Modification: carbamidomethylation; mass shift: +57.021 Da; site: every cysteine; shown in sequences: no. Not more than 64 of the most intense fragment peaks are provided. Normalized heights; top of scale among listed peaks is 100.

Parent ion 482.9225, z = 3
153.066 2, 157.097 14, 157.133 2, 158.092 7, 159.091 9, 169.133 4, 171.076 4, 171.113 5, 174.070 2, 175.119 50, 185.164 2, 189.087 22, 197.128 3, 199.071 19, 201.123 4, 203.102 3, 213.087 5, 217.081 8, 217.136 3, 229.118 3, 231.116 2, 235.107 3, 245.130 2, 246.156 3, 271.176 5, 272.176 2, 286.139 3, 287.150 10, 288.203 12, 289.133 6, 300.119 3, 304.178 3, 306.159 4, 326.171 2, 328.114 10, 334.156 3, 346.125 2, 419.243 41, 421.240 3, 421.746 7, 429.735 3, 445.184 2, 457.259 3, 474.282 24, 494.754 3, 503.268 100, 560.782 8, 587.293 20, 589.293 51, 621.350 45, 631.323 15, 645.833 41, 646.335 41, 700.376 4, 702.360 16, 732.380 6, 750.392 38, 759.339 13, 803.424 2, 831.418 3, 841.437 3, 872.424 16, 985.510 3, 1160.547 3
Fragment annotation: 157.10 b2 | 158.09 y1-17 | 171.11 IG internal | 175.12 y1 | 201.12 DI-28 internal | 213.09 PD internal | 217.14 IM-28 internal | 229.12 DI internal | 245.13 IM internal | 286.14 IGD internal | 289.13 y2-17 | 304.18 FR internal | 306.16 y2 | 326.17 PDI internal | 419.24 y3 | 429.74 y7^2 | 494.75 y8-17^2 | 503.27 y8^2 | 560.78 y9^2 | 589.29 b6 | 631.32 y5 | 645.83 y11^2 | 646.34 y11^2 M+1 | 702.36 y6 | 841.44 y7-17 | 1160.55 y10-17
Proposed peptide: GVIGDFRAPDIMR (prob. 99%)
Formula: C63H103N19O18S
Mass error: +0.5 ppm
Intensity explained: 57%
Bonds covered: 9 of 12
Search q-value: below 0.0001
Taxon: Ruegeria pomeroyi
Neutral mass: 1445.746 Da
Residues the ladder does not order: G1-V2, I3-G4, P9-D10
Likely co-fragmented peptide: DTEFWLR, charge 2, m/z 483.74; its peaks: 217.08 b2 | 288.20 y2 | 346.13 b3 | 474.28 y3 | 621.35 y4 | 750.39 y5

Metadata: Species in the dataset: Alteromonas macleodii and Ruegeria pomeroyi DSS-3. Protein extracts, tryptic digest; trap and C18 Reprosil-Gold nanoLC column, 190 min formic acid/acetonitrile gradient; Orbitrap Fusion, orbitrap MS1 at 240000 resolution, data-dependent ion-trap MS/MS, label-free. Recorded for this sample: strain: DSS-3; material: cells; medium: glucose + acetate. The protease used was trypsin. The instrument used was Orbitrap Fusion.